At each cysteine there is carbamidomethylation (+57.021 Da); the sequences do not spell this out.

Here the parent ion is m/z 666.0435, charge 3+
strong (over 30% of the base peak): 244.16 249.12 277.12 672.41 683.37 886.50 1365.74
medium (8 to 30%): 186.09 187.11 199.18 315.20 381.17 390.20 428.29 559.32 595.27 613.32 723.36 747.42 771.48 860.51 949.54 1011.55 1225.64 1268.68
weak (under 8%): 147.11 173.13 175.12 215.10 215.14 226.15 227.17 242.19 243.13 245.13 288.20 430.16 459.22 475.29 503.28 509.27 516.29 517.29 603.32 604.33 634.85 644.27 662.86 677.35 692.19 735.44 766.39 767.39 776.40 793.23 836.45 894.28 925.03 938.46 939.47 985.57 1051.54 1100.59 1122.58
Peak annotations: 147.11 y1 | 244.16 y2 | 315.20 y3 | 428.29 y4 | 559.32 y5 | 672.41 y6 | 771.48 y7 | 886.50 y8 | 985.57 y9 | 1100.59 y10 | 1268.68 y12 | 634.85 y12²⁺ | 1365.74 y13 | 683.37 y13²⁺ | 747.42 y14²⁺ | 860.51 y16²⁺ | 925.03 y17²⁺ | 277.12 b2 | 390.20 b3 | 503.28 b4 | 1011.55 b9 | 1225.64 b11 | 613.32 b11²⁺ | 662.86 b12²⁺ | 226.15 y2-H2O | 776.40 b14-NH3²⁺ | 249.12 a2 | 475.29 a4 | 187.11 int DV-CO | 199.18 int LI-CO | 215.10 int DV | 215.14 int EL-CO | 227.17 int LI | 242.19 int IK | 243.13 int EL | 245.13 int LM | 381.17 int PPAD | 459.22 int DVLM | 595.27 int PPADVD
Plausible peptides: {"FELIKPPADVDVLMIAPK": 0.99}
Modifications: none | Calculated monoisotopic mass: 1995.1115 Da | Error: -1.4 ppm | Intensity explained: 84% | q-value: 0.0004

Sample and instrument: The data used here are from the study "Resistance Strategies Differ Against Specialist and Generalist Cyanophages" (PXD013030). Sample conditions: organism: Synechococcus; treatment: cyanophage infection. The digest was prepared with trypsin. Measured on Q Exactive (HCD).